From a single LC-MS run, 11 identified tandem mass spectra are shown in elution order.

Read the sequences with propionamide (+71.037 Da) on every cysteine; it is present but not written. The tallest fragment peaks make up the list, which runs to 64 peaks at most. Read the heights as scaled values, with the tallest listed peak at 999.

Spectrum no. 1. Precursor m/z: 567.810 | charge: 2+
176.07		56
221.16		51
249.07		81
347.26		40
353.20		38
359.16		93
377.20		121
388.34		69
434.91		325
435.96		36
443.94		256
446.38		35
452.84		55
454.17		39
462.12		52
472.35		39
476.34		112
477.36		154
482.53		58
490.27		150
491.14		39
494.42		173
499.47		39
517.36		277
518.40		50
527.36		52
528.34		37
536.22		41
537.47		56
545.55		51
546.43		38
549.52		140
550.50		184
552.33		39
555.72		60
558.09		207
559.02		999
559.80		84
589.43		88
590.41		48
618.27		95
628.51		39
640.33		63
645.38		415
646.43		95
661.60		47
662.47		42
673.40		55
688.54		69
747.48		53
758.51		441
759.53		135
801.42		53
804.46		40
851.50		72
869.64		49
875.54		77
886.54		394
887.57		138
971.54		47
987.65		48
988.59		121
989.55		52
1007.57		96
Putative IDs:
1. FTQLQEQLK: 99%
Monoisotopic mass: 1133.6081 Da
Bond coverage: 8 of 8
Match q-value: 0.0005
Ion assignments: 388.34 y(3) | 517.36 y(4) | 645.38 y(5) | 758.51 y(6) | 886.54 y(7) | 443.94 y(7)^2 | 987.65 y(8) | 494.42 y(8)^2 | 249.07 b(2) | 377.20 b(3) | 490.27 b(4) | 618.27 b(5) | 747.48 b(6) | 875.54 b(7) | 988.59 b(8) | 434.91 y(7)-H2O^2 | 359.16 b(3)-H2O | 472.35 b(4)-H2O | 971.54 b(8)-NH3 | 221.16 a(2) | 559.02 precursor-H2O^2 | 491.14 b(4) M+1 | 518.40 y(4) M+1 | 646.43 y(5) M+1 | 759.53 y(6) M+1 | 887.57 y(7) M+1 | 989.55 b(8) M+1

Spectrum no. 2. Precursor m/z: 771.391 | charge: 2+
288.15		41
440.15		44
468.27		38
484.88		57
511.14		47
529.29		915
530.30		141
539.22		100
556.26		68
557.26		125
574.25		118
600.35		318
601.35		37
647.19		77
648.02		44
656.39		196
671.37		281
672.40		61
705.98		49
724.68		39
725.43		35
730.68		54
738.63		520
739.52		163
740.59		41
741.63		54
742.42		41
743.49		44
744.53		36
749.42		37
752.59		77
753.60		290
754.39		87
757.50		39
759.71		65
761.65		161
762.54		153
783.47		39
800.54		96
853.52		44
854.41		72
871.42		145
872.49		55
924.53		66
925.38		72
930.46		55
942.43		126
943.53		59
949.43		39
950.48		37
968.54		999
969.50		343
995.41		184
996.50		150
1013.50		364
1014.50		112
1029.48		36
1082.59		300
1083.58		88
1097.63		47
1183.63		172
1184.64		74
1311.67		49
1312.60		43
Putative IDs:
1. MVGATNPAEAAPGSIR: 99%
Monoisotopic mass: 1540.7668 Da
Bond coverage: 8 of 15
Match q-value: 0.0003
Ion assignments: 529.29 y(5) | 600.35 y(6) | 800.54 y(8) | 968.54 y(10) | 484.88 y(10)^2 | 1082.59 y(11) | 1183.63 y(12) | 1311.67 y(14) | 656.39 y(14)^2 | 705.98 y(15)^2 | 574.25 b(6) | 742.42 b(8) | 942.43 b(10) | 1013.50 b(11) | 783.47 y(8)-NH3 | 556.26 b(6)-H2O | 557.26 b(6)-NH3 | 725.43 b(8)-NH3 | 924.53 b(10)-H2O | 925.38 b(10)-NH3 | 995.41 b(11)-H2O | 671.37 b(7) or y(7) | 871.42 b(9) or y(9) | 530.30 y(5) M+1 | 601.35 y(6) M+1 | 943.53 b(10) M+1 | 969.50 y(10) M+1 | 1014.50 b(11) M+1 | 1083.58 y(11) M+1 | 1184.64 y(12) M+1 | 1312.60 y(14) M+1

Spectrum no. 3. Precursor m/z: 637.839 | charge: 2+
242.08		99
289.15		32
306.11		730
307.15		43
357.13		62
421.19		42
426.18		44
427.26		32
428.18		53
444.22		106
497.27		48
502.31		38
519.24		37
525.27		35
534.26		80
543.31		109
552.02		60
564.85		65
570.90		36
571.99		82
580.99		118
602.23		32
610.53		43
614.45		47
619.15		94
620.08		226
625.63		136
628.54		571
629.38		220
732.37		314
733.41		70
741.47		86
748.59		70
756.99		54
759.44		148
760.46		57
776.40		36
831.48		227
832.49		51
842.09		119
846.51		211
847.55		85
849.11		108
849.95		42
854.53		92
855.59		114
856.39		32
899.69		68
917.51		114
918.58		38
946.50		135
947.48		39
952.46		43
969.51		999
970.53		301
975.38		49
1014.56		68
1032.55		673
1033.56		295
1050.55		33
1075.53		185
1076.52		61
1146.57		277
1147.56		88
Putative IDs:
1. KAEDVVVLDMR: 99%
Monoisotopic mass: 1273.6700 Da
Bond coverage: 8 of 10
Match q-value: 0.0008
Ion assignments: 306.11 y(2) | 421.19 y(3) | 534.26 y(4) | 732.37 y(6) | 831.48 y(7) | 946.50 y(8) | 1075.53 y(9) | 1146.57 y(10) | 444.22 b(4) | 543.31 b(5) | 741.47 b(7) | 854.53 b(8) | 969.51 b(9) | 289.15 y(2)-NH3 | 426.18 b(4)-H2O | 525.27 b(5)-H2O | 952.46 b(9)-NH3 | 628.54 precursor-H2O^2 | 733.41 y(6) M+1 | 832.49 y(7) M+1 | 947.48 y(8) M+1 | 970.53 b(9) M+1 | 1076.52 y(9) M+1 | 1147.56 y(10) M+1

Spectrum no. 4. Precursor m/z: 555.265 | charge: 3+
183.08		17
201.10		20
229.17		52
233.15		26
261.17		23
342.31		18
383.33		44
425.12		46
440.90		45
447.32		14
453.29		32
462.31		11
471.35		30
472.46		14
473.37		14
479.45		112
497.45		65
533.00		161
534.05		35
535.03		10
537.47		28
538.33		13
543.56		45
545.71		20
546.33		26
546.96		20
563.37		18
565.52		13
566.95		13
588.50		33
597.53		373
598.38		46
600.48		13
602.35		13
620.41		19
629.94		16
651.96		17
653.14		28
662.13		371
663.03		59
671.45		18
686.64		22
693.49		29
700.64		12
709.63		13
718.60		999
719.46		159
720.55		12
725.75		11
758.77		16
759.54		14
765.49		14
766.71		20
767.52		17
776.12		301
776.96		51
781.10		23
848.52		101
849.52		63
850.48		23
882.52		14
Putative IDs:
1. LDLEEALDGM(+15.99)EKER: 99%
Monoisotopic mass: 1662.7771 Da
Bond coverage: 8 of 13
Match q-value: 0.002
Ion assignments: 383.33 y(6)^2 | 440.90 y(7)^2 | 497.45 y(8)^2 | 533.00 y(9)^2 | 597.53 y(10)^2 | 662.13 y(11)^2 | 718.60 y(12)^2 | 776.12 y(13)^2 | 229.17 b(2) | 471.35 b(4) | 453.29 b(4)-H2O | 201.10 a(2)

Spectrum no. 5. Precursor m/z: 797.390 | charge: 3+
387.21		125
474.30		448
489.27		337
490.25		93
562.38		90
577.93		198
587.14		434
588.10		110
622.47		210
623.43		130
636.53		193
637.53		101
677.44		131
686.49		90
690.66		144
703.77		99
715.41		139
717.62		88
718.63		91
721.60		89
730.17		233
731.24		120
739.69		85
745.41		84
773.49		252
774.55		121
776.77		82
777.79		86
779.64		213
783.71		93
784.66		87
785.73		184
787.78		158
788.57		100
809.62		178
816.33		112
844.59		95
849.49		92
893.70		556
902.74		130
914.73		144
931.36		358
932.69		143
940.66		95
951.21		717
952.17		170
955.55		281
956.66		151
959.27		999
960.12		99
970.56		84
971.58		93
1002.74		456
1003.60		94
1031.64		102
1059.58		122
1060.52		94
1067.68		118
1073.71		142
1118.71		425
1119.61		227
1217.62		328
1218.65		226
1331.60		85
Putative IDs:
1. GVESQGM(+15.99)LLAASDDAGVSVLSPDR: 90%
Monoisotopic mass: 2389.1431 Da
Bond coverage: 7 of 23
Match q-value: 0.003
Ion assignments: 387.21 y(3) | 474.30 y(4) | 587.14 y(5) | 686.49 y(6) | 773.49 y(7) | 931.36 b(9) | 1073.71 b(11) | 809.62 b(17)^2 | 902.74 b(19)^2 | 959.27 b(20)^2 | 893.70 b(19)-H2O^2 | 1002.74 b(21)^2 or b(10) | 588.10 y(5) M+1 | 774.55 y(7) M+1

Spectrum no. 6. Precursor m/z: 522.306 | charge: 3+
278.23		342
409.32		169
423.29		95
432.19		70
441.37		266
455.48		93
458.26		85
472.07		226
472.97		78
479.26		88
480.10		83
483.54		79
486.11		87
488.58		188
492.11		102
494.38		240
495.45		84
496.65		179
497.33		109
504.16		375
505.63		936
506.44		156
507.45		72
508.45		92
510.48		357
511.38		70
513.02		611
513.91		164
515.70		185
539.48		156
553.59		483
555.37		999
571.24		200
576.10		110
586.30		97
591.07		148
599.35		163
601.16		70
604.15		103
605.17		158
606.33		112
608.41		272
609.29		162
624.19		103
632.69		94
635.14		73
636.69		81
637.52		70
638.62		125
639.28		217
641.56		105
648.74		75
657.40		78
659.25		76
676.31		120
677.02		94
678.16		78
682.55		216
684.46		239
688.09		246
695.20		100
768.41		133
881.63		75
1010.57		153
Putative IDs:
1. QVVLVDNLEPAVIR: 90%
Monoisotopic mass: 1563.8984 Da
Bond coverage: 6 of 13
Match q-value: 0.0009
Ion assignments: 458.26 y(4) | 555.37 y(5) | 278.23 y(5)^2 | 684.46 y(6) | 539.48 b(5) | 768.41 b(7) | 881.63 b(8) | 1010.57 b(9) | 505.63 b(9)^2 | 639.28 b(12)^2 | 423.29 b(4)-NH3 | 432.19 b(8)-H2O^2 | 441.37 b(8)^2 or y(4)-NH3

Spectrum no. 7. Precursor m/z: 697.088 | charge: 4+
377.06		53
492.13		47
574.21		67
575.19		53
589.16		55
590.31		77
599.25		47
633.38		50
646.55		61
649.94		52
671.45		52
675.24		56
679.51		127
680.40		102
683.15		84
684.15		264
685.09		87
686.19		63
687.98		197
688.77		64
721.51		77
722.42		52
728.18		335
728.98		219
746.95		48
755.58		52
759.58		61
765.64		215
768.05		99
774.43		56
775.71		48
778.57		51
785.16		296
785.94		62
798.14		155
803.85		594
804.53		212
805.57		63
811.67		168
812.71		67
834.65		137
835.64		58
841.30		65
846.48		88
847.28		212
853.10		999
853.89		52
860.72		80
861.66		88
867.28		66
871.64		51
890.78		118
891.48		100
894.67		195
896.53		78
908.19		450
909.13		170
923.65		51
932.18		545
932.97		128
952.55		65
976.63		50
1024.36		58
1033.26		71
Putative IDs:
1. NDFDLTKGDGTSNEDRISVFNSVVR: 99%
Monoisotopic mass: 2784.3315 Da
Bond coverage: 9 of 24
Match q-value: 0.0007
Ion assignments: 721.51 y(6) | 768.05 y(13)^2 | 811.67 y(14)^2 | 890.78 y(16)^2 | 976.63 y(18)^2 | 728.18 y(20)^3 | 765.64 y(21)^3 | 803.85 y(22)^3 | 377.06 b(3) | 492.13 b(4) | 891.48 b(8) | 683.15 b(13)^2 or b(19)-H2O^3 | 853.10 y(23)^3 or y(15)-H2O^2

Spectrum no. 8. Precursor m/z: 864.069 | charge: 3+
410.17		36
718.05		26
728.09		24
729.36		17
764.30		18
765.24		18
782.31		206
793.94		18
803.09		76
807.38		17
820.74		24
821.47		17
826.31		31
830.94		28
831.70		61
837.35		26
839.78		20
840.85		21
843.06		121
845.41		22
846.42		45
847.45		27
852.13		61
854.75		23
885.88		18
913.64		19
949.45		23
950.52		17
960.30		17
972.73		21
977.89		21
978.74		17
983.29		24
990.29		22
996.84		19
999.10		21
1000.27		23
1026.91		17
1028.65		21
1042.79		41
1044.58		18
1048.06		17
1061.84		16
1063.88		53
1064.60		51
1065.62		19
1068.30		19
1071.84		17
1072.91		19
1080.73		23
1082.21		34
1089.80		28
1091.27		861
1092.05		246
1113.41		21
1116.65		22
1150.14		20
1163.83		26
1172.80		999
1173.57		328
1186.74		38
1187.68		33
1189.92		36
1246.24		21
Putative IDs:
1. VM(+15.99)YPEEFEDLDLEKEGNEIFK: 90%
Monoisotopic mass: 2589.1833 Da
Bond coverage: 5 of 20
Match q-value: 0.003
Ion assignments: 718.05 y(12)^2 | 977.89 y(16)^2 | 1091.27 y(18)^2 | 1172.80 y(19)^2 | 782.31 y(19)^3 | 1246.24 y(20)^2 | 410.17 b(3)

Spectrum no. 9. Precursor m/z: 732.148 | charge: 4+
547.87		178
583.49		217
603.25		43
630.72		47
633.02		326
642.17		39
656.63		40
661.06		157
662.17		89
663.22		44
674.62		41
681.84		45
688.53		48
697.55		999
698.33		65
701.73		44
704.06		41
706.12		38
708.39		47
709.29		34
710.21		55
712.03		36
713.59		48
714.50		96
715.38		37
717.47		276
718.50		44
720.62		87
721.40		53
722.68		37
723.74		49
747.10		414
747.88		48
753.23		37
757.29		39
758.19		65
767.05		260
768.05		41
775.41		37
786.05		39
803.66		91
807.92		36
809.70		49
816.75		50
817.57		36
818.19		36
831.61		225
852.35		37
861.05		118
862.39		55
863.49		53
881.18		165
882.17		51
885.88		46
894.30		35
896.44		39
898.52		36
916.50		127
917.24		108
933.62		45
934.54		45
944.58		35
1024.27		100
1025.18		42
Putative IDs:
1. TGLDLATKYELDLVEVAPQVKPPVCR: 99%
Monoisotopic mass: 2924.5681 Da
Bond coverage: 7 of 25
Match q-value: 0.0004
Ion assignments: 547.87 y(9)^2 | 583.49 y(10)^2 | 633.02 y(11)^2 | 697.55 y(12)^2 | 747.10 y(13)^2 | 803.66 y(14)^2 | 861.05 y(15)^2 | 661.06 b(12)^2 | 717.47 b(13)^2 | 767.05 b(14)^2 | 831.61 b(15)^2 | 881.18 b(16)^2 | 916.50 b(17)^2

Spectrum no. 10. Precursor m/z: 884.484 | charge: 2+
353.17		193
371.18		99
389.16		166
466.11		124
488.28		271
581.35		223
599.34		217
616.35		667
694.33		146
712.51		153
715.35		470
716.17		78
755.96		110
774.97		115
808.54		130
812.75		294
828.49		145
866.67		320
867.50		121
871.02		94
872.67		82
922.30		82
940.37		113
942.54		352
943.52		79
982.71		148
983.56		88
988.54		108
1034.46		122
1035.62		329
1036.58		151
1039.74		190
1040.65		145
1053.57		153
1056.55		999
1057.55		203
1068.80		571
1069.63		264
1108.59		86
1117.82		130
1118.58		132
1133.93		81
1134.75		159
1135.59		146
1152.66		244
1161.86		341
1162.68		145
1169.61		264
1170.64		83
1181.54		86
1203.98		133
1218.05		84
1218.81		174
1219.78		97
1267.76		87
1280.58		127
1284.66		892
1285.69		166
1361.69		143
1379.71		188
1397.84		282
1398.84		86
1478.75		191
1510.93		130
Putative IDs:
1. EQIIDINNLVQVVDR: 99%
Monoisotopic mass: 1766.9527 Da
Bond coverage: 12 of 14
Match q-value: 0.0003
Ion assignments: 389.16 y(3) | 488.28 y(4) | 616.35 y(5) | 715.35 y(6) | 828.49 y(7) | 942.54 y(8) | 1056.55 y(9) | 1169.61 y(10) | 1284.66 y(11) | 1397.84 y(12) | 1510.93 y(13) | 755.96 y(13)^2 | 371.18 b(3) | 712.51 b(6) | 940.37 b(8) | 1053.57 b(9) | 1280.58 b(11) | 1379.71 b(12) | 1478.75 b(13) | 353.17 b(3)-H2O | 581.35 b(5)-H2O | 694.33 b(6)-H2O | 1361.69 b(12)-H2O | 599.34 b(5) or y(5)-NH3 | 1152.66 b(10) or y(10)-NH3 | 716.17 y(6) M+1 | 943.52 y(8) M+1 | 1057.55 y(9) M+1 | 1170.64 y(10) M+1 | 1285.69 y(11) M+1 | 1398.84 y(12) M+1

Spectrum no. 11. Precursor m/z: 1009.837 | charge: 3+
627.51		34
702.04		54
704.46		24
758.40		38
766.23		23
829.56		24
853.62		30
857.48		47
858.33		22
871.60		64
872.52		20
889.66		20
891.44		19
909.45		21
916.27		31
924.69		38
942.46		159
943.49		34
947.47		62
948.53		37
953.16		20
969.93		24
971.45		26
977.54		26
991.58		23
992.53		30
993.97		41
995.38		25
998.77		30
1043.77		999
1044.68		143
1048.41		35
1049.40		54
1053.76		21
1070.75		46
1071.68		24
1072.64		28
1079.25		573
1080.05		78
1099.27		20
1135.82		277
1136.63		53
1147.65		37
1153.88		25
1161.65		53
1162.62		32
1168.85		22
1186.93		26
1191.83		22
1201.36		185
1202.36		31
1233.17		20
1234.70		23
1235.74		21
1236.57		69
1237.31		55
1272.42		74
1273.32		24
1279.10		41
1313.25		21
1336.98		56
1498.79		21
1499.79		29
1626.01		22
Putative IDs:
1. ELLEAAMLAPSAGNEQPWQFVAIDDRR: 90%
Monoisotopic mass: 3026.4920 Da
Bond coverage: 5 of 26
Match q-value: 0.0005
Ion assignments: 991.58 y(8) | 1043.77 y(18)^2 | 1079.25 y(19)^2 | 1135.82 y(20)^2 | 1201.36 y(21)^2 | 758.40 b(7) | 871.60 b(8) | 942.46 b(9) | 872.52 b(8) M+1 | 943.49 b(9) M+1

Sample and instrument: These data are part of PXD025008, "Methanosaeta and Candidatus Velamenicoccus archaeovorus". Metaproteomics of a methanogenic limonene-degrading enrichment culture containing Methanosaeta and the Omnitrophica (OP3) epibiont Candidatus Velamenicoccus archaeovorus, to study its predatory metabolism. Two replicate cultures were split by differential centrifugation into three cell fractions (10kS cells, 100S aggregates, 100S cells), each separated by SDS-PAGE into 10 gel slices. Digested with trypsin. Measured on LTQ Orbitrap Velos (CID). Expect fragment mass errors of up to 0.5 m/z.